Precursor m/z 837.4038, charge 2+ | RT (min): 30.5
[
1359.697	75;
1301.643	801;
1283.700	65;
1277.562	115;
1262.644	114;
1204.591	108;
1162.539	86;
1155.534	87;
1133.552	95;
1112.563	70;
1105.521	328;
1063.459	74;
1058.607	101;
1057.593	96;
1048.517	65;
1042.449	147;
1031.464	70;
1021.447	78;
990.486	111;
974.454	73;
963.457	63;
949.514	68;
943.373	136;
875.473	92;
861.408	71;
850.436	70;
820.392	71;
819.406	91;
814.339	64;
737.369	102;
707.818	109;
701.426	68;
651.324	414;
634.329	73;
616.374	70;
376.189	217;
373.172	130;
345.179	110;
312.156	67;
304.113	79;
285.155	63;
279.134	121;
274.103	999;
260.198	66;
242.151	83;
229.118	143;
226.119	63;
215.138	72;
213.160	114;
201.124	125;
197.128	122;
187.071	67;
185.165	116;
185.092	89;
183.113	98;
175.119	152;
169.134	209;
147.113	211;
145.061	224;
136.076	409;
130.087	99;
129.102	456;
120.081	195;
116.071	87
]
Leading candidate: SGEVPVDDC[+57.0215]VQEVIK (confidence 0.99)
Calculated mass: 1672.7978 Da
Error: -2.8 ppm
Explained intensity: 46%
Bonds covered: 10 of 14
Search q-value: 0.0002
Measured neutral mass: 1672.793 Da
Ions assigned: {"129.102": "y1-H2O", "130.087": "y1-NH3", "145.061": "b2", "147.113": "y1", "260.198": "y2", "274.103": "b3", "312.156": "internal-PVD", "345.179": "a4", "373.172": "b4", "616.374": "y5", "651.324": "y11++", "875.473": "y7", "990.486": "y8", "1105.521": "y9", "1204.591": "y10", "1301.643": "y11"}

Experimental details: Derived from Pocillopora acuta. Sample conditions: material: whole larvae (pool of 10); time: stage 4 settler. The protease here was trypsin. MS2 spectra: HCD, acquired on Q Exactive HF.